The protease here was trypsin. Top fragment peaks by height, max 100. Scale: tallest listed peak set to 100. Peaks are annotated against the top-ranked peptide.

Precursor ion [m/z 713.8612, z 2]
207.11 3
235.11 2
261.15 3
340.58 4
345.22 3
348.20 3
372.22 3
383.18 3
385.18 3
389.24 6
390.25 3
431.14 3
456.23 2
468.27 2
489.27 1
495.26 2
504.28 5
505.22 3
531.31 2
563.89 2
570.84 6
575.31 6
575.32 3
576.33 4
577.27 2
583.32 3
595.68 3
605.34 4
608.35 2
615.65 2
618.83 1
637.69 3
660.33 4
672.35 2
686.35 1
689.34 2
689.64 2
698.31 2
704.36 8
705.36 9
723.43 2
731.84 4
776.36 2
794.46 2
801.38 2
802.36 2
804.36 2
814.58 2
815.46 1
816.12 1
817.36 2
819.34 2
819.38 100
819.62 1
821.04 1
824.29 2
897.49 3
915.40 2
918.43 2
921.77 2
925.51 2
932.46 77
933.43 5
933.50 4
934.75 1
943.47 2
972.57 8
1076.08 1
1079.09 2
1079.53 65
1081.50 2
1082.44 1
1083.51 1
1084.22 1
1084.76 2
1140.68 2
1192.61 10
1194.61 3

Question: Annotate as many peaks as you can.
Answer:
504.28 → y4
575.32 → y5 +A
704.36 → y6 +E
819.38 → y7 +D
932.46 → y8 +I
1079.53 → y9 +F
1192.61 → y10 +I
235.11 → b2 +AY
495.26 → b4 +IF
608.35 → b5 +I
372.22 → y3-17
686.35 → y6-18
801.38 → y7-18
802.36 → y7-17
207.11 → a2
705.36 → prec-17^2
431.14 → internal-DEAD
489.27 → internal-IFID
505.22 → internal-FIDE

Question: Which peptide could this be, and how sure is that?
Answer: AYIFIDEADITR
Reliability: 99%

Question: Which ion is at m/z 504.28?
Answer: The ion y4 accounts for m/z 504.28: the last 4 residues (DITR), charge 1+.

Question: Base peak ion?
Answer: Ion: y7. m/z: 819.38. Corresponds to the last 7 residues (DEADITR), charge 1+.